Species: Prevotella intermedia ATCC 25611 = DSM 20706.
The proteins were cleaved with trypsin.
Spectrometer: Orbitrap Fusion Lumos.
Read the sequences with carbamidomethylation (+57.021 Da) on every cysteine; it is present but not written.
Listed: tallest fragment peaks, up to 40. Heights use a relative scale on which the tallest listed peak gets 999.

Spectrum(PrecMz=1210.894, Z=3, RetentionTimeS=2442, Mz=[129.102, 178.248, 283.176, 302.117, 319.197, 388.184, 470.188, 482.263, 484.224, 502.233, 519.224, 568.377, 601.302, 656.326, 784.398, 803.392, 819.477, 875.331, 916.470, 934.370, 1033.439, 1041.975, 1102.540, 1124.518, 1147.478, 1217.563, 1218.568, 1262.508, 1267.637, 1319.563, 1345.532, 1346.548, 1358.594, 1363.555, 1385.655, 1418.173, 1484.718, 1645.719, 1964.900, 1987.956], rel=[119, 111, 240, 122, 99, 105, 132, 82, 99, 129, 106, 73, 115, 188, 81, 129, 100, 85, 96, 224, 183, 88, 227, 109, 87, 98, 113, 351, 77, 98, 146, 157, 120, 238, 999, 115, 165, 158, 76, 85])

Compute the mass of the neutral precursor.
Neutral mass = 3 × (m/z − 1.00728) = 3629.660 Da.

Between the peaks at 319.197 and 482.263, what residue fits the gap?
Subtraction gives 163.066, which matches the residue mass of tyrosine (Y) (163.063).

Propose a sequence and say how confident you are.
SSVNMYDHVNDTPGKPGM(+15.99)TVVPADGELFSSYTAK
Certainty: firm, 99%
Other possibilities: none

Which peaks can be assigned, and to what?
mz,ion
1385.655,y13
1262.508,b11
283.176,internal PGK
1363.555,b12
1102.540,y10
934.370,b8
656.326,y6
1033.439,b9
1484.718,y14
1645.719,b15
1345.532,b12-H2O
470.188,internal PADGE
502.233,internal PGM(+15.99)TV
803.392,y7
302.117,internal PGM(+15.99)
129.102,y1-H2O
601.302,internal PGM(+15.99)TVV
1218.568,y11 isotope
519.224,b5
388.184,b4
319.197,y3
1217.563,y11
916.470,y8
1147.478,b10
482.263,y4

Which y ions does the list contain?
y3, y4, y6, y7, y8, y10, y11, y13 and y14.

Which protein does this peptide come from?
Peptidase M6 (PI172_1392, A0AAD1BKN7), residues 447 to 480; it is shared, with other genes numbering 5.

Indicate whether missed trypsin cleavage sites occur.
Count: 0.